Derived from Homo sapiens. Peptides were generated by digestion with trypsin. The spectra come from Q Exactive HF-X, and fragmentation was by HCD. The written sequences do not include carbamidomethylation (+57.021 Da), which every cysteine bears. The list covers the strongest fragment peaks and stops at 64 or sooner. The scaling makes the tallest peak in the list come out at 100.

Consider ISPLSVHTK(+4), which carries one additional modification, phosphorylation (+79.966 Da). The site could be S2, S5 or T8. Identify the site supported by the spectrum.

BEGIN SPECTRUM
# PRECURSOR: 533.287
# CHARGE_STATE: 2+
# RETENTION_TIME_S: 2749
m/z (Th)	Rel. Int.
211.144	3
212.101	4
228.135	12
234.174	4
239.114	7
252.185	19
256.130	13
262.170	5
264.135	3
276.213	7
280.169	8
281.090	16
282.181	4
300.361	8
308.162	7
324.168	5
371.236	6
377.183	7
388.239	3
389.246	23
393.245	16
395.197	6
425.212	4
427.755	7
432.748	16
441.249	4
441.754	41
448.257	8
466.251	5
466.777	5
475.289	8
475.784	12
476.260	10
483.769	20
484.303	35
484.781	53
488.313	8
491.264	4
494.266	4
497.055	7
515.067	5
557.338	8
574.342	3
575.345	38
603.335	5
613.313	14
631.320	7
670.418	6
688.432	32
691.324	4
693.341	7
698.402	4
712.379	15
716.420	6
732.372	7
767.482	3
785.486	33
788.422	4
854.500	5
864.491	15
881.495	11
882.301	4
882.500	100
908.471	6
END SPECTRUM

So it is S2: IS(ph)PLSVHTK(+4). A fit to y5+ at 575.345, y6+ at 688.432 and y7+ at 785.486 is obtained with S2 and not with S5. y5+ at 575.345, y6+ at 688.432 and y7+ at 785.486 will fit S2 but will not fit T8.

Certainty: confident, 99%
Ions assigned:
575.345 y5+
484.303 precursor-H3PO4++
785.486 y7+
688.432 y6+
389.246 y3+
252.185 y2+
393.245 y7++
281.090 b2+
280.169 b3-H3PO4+
488.313 y4+
557.338 y5-H2O+
427.755 y8-H3PO4++
670.418 y6-H2O+
716.420 b7-H3PO4+
371.236 y3-H2O+
324.168 internal SVH
854.500 y8-H3PO4+
425.212 internal SVHT
234.174 y2-H2O+
767.482 y7-H2O+